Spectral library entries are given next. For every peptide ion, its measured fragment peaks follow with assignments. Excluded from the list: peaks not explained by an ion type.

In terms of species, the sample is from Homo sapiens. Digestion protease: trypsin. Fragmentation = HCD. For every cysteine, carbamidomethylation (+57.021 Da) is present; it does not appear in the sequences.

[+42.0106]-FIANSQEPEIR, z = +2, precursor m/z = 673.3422
101.072	5	Imm-Q
102.056	6	Imm-E
120.081	57	Imm-F
157.134	4	internal-IA-CO
158.093	3	y1-NH3
162.092	100	a1
175.120	22	y1
185.129	4	internal-IA
186.088	4	internal-AN
199.109	3	internal-EP-CO
227.103	9	internal-EP
271.176	4	y2-NH3
273.119	4	internal-ANS
275.176	93	a2
285.160	9	b2-H2O
288.203	33	y2
303.171	24	b2
340.186	4	internal-PEI
374.209	7	b3
497.274	15	y4-NH3
514.300	51	y4
643.342	11	y5
754.372	5	y6-NH3
771.403	11	y6
858.433	23	y7
955.455	7	y8-NH3
972.477	25	y8
1025.505	4	y9-H2O
1026.490	18	y9-NH3
1043.514	72	y9
1156.601	4	y10
Confidence: 0.99

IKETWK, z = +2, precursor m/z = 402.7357
129.103	100	y1-H2O
130.086	8	y1-NH3
147.113	14	y1
159.092	20	Imm-W
333.192	21	y2
337.679	17	y5-NH3++
346.192	20	y5++
434.239	20	y3
545.274	31	y4-H2O
563.285	53	y4
673.372	7	y5-H2O
691.379	67	y5
Confidence: 0.98